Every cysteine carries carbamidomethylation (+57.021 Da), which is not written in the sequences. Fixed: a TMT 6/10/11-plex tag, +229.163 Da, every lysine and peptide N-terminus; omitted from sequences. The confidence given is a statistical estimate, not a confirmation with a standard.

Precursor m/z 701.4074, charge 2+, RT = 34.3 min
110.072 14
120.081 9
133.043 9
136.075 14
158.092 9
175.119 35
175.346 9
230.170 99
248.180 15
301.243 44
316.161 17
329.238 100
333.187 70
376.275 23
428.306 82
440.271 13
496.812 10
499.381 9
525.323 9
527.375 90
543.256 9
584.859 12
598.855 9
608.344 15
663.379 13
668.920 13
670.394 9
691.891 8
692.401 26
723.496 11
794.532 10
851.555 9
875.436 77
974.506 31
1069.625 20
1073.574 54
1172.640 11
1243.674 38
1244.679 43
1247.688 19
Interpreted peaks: 329.238 b1; 230.170 whole tag; 527.375 b3; 428.306 b2; 875.436 y8; 333.187 y3; 1073.574 y10; 301.243 a1; 175.119 y1; 974.506 y9; 692.401 prec-H2O 2+; 1069.625 b8; 316.161 y3-NH3; 723.496 b5; 794.532 b6; 851.555 b7; 499.381 a3; 158.092 y1-NH3; 543.256 int(PVAGW[+31.9898])
Best hit: VVVPVAGW[+31.9898]GTR
Confidence: fairly high
Also possible: none in contention
Modified residues: dioxidation on W8
Theoretical neutral mass: 1400.7979 Da
Precursor error: +1.7 ppm
Bonds covered: 8 of 10
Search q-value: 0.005
Protein: UTP--glucose-1-phosphate uridylyltransferase (galU, A0A6P1ZF85)
Position in protein: 6-16
Taxon: Oceanidesulfovibrio marinus
Stretches of unproven order: P4-V5, G9-T10

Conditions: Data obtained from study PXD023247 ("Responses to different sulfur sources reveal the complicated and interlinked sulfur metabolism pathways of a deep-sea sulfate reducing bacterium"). The sample under study is from Oceanidesulfovibrio marinus. The sample: run type: fraction series; strain: CS1; material: cells. Protease for the digest: trypsin. The mass spectrometer used was Q Exactive Plus, with HCD as the fragmentation method.